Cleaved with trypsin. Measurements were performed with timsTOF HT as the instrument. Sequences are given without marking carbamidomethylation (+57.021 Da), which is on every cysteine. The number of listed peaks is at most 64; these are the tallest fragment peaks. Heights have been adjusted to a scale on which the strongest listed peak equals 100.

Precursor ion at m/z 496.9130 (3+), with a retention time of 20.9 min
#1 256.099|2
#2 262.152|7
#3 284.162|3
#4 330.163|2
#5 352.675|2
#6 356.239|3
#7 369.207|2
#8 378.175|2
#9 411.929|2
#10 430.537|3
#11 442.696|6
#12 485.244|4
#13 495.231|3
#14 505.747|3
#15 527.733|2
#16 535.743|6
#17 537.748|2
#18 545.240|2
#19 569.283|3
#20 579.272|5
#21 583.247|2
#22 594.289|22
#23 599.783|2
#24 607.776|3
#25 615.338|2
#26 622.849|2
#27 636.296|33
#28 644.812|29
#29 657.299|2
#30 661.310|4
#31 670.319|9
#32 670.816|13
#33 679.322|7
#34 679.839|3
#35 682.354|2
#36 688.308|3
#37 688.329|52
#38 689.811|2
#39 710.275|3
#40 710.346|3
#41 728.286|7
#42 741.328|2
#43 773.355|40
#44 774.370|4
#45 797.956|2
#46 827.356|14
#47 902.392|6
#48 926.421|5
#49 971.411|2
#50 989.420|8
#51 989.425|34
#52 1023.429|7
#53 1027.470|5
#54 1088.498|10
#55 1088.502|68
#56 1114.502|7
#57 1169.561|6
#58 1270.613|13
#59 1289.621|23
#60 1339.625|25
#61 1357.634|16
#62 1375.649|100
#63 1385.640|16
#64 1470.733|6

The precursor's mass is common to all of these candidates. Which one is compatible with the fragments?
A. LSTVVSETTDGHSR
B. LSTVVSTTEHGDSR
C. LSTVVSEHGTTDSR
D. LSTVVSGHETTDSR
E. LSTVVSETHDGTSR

Candidate C: LSTVVSEHGTTDSR.

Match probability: 0.99
Assignments: 1375.649 [y(13)], 688.329 [y(13)++], 773.355 [y(7)], 989.425 [y(9)], 636.296 [y(6)], 644.812 [y(12)++], 594.289 [y(11)++], 1357.634 [y(13)-H2O], 1270.613 [y(12)-H2O], 1088.498 [y(10)], 262.152 [y(2)], 679.322 [y(13)-H2O++], 1169.561 [y(11)-H2O], 535.743 [y(10)-H2O++], 442.696 [y(8)-H2O++], 902.392 [y(8)], 579.272 [y(5)], 284.162 [b(3)-H2O], 971.411 [y(9)-H2O], 378.175 [y(7)-H2O++]